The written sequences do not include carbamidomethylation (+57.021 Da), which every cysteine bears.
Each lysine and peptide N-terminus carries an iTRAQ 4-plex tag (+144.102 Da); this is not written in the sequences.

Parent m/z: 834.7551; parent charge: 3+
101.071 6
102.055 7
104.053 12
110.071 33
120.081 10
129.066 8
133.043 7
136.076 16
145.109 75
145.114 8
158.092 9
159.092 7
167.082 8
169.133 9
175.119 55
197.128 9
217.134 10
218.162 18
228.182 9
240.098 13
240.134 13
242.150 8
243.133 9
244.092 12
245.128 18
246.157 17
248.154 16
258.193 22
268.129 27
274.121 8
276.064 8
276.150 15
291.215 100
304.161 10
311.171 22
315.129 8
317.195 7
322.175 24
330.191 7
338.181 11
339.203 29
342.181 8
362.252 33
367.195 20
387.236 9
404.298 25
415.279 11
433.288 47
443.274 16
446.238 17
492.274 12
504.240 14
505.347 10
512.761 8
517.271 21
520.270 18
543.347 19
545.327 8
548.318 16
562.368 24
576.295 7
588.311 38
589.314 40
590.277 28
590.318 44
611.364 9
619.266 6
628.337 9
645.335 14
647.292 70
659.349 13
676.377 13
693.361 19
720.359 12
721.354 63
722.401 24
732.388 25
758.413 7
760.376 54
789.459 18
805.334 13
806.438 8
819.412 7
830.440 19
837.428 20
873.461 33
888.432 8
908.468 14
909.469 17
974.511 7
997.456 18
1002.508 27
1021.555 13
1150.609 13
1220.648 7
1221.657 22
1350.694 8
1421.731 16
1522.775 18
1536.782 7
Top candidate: MPFPVNHGASSEDSLLQDAAK (secure)
Modified residues: only the fixed ones | Theoretical neutral mass: 2501.2464 Da | Matched intensity: 28% | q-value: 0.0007 | Source protein: Ubiquitin carboxyl-terminal hydrolase isozyme L1 (Uchl1, Q9R0P9) | Residues: 179-199 | Species: Mus musculus
What each peak is: [(291.215, "y(1)"), (362.252, "y(2)"), (433.288, "y(3)"), (548.318, "y(4)"), (676.377, "y(5)"), (789.459, "y(6)"), (276.150, "b(1)"), (520.270, "b(3)"), (830.440, "b(6)"), (512.761, "b(8) 2+"), (415.279, "y(3)-H2O"), (659.349, "y(5)-NH3"), (248.154, "a(1)"), (492.274, "a(3)"), (311.171, "int. PVN"), (315.129, "int. QDA"), (342.181, "int. PFP"), (101.071, "Q immonium"), (102.055, "E immonium"), (104.053, "M immonium"), (110.071, "H immonium"), (120.081, "F immonium"), (145.109, "whole tag")]

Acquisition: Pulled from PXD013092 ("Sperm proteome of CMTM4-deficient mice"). This one is from Mus musculus. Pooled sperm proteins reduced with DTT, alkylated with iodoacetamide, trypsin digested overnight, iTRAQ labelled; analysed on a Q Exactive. enzyme=trypsin. Mass spectrometer used: Q Exactive.